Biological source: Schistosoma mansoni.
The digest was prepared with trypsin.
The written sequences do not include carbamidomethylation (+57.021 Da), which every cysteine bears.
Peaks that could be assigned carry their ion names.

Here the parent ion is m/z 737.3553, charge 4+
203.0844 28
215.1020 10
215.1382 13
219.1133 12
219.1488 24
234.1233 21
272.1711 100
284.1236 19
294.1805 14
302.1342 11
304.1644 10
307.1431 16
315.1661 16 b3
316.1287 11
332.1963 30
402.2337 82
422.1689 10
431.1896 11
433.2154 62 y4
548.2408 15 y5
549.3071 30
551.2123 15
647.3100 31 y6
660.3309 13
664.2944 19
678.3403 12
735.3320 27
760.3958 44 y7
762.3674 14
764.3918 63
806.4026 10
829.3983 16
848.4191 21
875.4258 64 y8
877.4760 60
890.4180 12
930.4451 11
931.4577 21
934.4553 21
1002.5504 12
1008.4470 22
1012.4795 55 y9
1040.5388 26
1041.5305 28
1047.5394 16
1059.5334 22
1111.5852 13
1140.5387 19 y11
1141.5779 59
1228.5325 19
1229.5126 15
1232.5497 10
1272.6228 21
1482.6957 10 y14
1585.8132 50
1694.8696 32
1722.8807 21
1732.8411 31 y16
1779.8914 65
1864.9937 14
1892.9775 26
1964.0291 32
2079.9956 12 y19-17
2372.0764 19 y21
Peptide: SLNFLCDQHVHLENVGAHDIVDGNSR (prob. 90%)
Elemental formula: C124H192N40O42S
Error: +2.8 ppm
Matched intensity: 23%
Bond coverage: 11 of 25
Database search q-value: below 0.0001
Protein's organism: Schistosoma mansoni